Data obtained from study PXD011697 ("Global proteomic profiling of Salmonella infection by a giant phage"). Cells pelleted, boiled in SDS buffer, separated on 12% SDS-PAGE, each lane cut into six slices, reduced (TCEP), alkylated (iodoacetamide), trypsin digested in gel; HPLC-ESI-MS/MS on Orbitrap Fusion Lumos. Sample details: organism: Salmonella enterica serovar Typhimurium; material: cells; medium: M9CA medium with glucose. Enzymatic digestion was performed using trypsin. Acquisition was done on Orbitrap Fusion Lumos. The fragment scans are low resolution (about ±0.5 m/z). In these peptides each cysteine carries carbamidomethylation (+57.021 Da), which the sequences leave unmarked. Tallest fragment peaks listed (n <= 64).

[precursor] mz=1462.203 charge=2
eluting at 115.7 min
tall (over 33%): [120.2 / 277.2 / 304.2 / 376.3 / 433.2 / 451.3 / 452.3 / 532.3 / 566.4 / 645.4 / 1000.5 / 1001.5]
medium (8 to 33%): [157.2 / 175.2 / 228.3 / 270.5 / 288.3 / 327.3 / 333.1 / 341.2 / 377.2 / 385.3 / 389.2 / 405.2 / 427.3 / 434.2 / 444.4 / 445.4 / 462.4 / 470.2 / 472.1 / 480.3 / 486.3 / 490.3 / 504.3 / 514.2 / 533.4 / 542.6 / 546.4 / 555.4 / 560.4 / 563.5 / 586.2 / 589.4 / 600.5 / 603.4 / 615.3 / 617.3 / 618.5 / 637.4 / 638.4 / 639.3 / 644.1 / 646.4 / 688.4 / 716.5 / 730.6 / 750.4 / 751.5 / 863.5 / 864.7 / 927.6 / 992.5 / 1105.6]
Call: GVFEVLATGGDSALGGDDFDHLLADYIR (65%); alternatively GVFEVLATGGDSALGGDDFDHLLADYLR (30%)
Peak identities for the leading candidate: 175.2 -> y(1); 288.3 -> y(2); 451.3 -> y(3); 566.4 -> y(4); 637.4 -> y(5); 750.4 -> y(6); 863.5 -> y(7); 1000.5 -> y(8); 157.2 -> b(2); 304.2 -> b(3); 433.2 -> b(4); 532.3 -> b(5); 645.4 -> b(6); 716.5 -> b(7); 405.2 -> a(4); 504.3 -> a(5); 688.4 -> a(7); 1105.6 -> a(12); 120.2 -> imm(F); 434.2 -> b(4) M+1; 452.3 -> y(3) M+1; 751.5 -> y(6) M+1; 1001.5 -> y(8) M+1